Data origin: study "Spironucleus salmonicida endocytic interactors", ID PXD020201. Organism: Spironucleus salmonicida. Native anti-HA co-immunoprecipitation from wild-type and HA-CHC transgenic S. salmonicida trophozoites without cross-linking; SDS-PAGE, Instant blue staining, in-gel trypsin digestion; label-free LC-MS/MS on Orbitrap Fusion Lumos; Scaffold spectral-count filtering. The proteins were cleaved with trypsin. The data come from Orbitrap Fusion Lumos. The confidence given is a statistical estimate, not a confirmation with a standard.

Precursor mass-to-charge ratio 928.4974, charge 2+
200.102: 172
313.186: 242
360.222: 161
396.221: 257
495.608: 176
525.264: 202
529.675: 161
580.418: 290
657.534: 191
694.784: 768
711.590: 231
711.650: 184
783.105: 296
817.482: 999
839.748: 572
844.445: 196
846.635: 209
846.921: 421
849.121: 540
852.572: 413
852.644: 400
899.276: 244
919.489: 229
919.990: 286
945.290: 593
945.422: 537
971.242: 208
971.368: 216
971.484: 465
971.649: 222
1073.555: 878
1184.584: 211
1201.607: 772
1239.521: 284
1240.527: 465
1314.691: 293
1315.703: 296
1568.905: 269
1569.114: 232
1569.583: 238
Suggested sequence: QALTQLQTQNQIENVK
Confidence: fairly high, 90%
Mods: none; Molecular formula: C78H134N24O28; Explained intensity: 30%; Backbone bonds with an ion: 7 of 15; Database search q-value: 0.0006; Source protein: Uncharacterized protein (SS50377_17736, V6LEN3); Observed mass: 1854.980 Da
Peaks accounted for: 200.102 (b2); 313.186 (b3); 360.222 (y3); 396.221 (b4-H2O); 525.264 (b5-NH3); 844.445 (y7); 919.489 (precursor-H2O^2); 919.990 (precursor-NH3^2); 1073.555 (y9); 1184.584 (y10-NH3); 1201.607 (y10); 1314.691 (y11); 1315.703 (y11 M+1)